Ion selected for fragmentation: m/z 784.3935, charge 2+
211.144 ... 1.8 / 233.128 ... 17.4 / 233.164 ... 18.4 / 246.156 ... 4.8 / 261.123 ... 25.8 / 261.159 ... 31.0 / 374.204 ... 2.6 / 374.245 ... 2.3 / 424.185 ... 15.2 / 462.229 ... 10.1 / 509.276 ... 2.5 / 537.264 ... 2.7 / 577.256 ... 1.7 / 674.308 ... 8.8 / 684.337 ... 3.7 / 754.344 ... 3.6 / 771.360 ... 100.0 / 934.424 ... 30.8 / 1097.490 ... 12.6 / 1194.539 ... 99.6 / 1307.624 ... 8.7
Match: LFLPYYPPDSEAR, confident, 99%
Formula: C75H106N16O21
Calculated monoisotopic mass: 1566.7718 Da
Mass error: +0.4 ppm
Explained intensity: 97%
Cleavages seen: 9 of 12
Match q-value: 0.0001
Neutral mass: 1566.772 Da
Specificity: one end was not made by the enzyme
Fragment matches:
ion	m/z
internal LP	211.144
internal PY-CO	233.128
a2	233.164
y2	246.156
internal PY	261.123
b2	261.159
internal LPY	374.204
b3	374.245
internal PYY	424.185
y4	462.229
y5	577.256
y6	674.308
y7	771.360
y8	934.424
y9	1097.490
y10	1194.539
y11	1307.624

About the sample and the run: Taxonomy: Homo sapiens. The sample: strain: LS174T; material: colon epithelial cell line. Proteolysis: trypsin. Spectrometer: Q Exactive. Charge deconvolution was applied to those fragments whose charge was readable.